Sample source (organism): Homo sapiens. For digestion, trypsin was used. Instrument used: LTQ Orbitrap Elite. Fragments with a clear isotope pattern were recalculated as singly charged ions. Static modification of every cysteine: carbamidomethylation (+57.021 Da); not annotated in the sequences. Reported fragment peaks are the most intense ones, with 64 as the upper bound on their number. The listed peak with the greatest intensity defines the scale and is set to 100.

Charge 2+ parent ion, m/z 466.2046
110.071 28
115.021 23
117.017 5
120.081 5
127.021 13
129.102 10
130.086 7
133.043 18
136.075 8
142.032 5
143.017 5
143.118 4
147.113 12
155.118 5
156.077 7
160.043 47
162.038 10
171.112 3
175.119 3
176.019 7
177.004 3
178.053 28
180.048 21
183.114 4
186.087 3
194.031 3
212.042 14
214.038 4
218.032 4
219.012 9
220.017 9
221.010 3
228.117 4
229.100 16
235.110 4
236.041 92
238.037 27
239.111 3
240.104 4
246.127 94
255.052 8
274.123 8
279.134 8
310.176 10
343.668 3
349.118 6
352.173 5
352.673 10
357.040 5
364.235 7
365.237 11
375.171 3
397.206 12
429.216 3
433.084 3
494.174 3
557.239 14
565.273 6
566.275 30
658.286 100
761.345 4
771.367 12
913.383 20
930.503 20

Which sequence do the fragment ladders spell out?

Precursor at m/z 466.2046 and 2+, hence neutral mass 930.395 Da.

Series: y; read from: C-terminus; start: water plus a proton (19.018):
y1 147.113: +128.095 = K
y2 310.176: +163.063 = Y
y3 397.206: +87.030 = S
y4 557.239: +160.033 = C(+57.02)
y5 658.286: +101.047 = T
y6 771.367: +113.081 = L/I
The gap from the last y ion to the whole peptide (MH+) is 160.03, which corresponds to C(+57.02)

Take a proton (1.007) as the start and read the b series from the N-terminus:
b2 274.123: +273.116 = a gap that fits C(+57.02) + L/I, or S + W (order open)
b3 375.171: +101.048 = T

The match is the peptide CITCSYK. Its calculated mass is 930.394 Da. Telling L from I takes more than these masses.

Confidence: 99%
Annotation: y5 at 658.29; a2 at 246.13; a1 at 133.04; y4 at 557.24; y6 at 771.37; y3 at 397.21; y1 at 147.11; y1-18 at 129.10; y2 at 310.18; imm. Y at 136.08; b2 at 274.12; y1-17 at 130.09; internal-TCS at 349.12; b3 at 375.17